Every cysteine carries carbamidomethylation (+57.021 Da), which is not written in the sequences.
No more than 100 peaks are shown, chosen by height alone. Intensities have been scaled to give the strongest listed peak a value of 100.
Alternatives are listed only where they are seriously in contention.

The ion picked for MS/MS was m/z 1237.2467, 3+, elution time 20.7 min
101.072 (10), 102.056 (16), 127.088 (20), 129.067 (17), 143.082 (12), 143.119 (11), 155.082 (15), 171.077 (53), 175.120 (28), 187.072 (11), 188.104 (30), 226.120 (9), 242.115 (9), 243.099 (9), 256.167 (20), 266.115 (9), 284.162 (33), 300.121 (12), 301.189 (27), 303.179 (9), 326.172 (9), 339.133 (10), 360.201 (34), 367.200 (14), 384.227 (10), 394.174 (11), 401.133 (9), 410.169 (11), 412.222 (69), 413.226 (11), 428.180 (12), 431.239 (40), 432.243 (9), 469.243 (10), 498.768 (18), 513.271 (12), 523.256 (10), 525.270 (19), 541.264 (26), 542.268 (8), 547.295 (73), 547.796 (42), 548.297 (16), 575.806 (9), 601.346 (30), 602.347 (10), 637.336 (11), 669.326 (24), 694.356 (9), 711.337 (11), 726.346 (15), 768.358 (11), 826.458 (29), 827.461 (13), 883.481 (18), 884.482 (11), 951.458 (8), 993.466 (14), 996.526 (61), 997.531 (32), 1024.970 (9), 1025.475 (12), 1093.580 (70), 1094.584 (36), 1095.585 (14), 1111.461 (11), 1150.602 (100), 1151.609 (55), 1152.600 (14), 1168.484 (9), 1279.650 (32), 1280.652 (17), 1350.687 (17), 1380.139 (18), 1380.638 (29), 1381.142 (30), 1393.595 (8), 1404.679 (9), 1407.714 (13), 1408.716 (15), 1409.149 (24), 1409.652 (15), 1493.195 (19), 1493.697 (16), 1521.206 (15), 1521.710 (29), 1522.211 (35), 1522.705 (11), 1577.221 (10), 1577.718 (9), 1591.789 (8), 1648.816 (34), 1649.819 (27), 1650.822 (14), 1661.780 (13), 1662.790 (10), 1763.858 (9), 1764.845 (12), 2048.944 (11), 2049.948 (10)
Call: AGEP(ox)GLQGPAGPP(ox)GEKGEP(ox)GDDGPSGAEGPP(ox)GPQGLAGQR [moderate]
Neutral mass: 3708.718 Da
Annotated peaks:
y1	175.120
y2	303.179
y3	360.201
y4	431.239
y6	601.346
y8	826.458
y9	883.481
y10	996.526
y10(2+)	498.768
y11	1093.580
y11(2+)	547.295
y12	1150.602
y12(2+)	575.806
y13	1279.650
y14	1350.687
y15	1407.714
y17	1591.789
y18	1648.816
y22	2048.944
y22(2+)	1024.970
y29(2+)	1380.139
y33(2+)	1521.206
b2	129.067
b5	428.180
b6	541.264
b7	669.326
b8	726.346
b11	951.458
b18	1661.780
y4-H2O	413.226
b5-H2O	410.169
b6-H2O	523.256
a2	101.072
a6	513.271
internal-GP-CO	127.088
internal-P(ox)G-CO	143.082
internal-GP	155.082
internal-P(ox)G	171.077
internal-GE	187.072
internal-PQ	226.120
internal-GPS	242.115
internal-EP(ox)	243.099
internal-P(ox)GL	284.162
internal-GEP(ox)	300.121
internal-P(ox)GDD	401.133
internal-P(ox)GLQ	412.222
internal-P(ox)GLQG	469.243
internal-PP(ox)GEK	525.270
imm E	102.056
y4 isotope	432.243
b6 isotope	542.268
y11(2+) isotope	547.796
y11(2+) 2nd isotope	548.297
y6 isotope	602.347
y8 isotope	827.461
y9 isotope	884.482
y10 isotope	997.531
y22(2+) isotope	1025.475
y11 isotope	1094.584
y11 2nd isotope	1095.585
y12 isotope	1151.609
y13 isotope	1280.652
y29(2+) isotope	1380.638
y29(2+) 2nd isotope	1381.142
y15 isotope	1408.716
y33(2+) isotope	1521.710
y33(2+) 2nd isotope	1522.211
y33(2+) 3rd isotope	1522.705
y18 isotope	1649.819
y18 2nd isotope	1650.822
b18 isotope	1662.790
y22 isotope	2049.948

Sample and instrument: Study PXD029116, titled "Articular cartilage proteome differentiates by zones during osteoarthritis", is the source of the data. The sample material stems from Homo sapiens. Conditions of this sample: material: articular cartilage; extract: middle zone. Digestion: trypsin. The mass spectrometer used for acquisition was Q Exactive.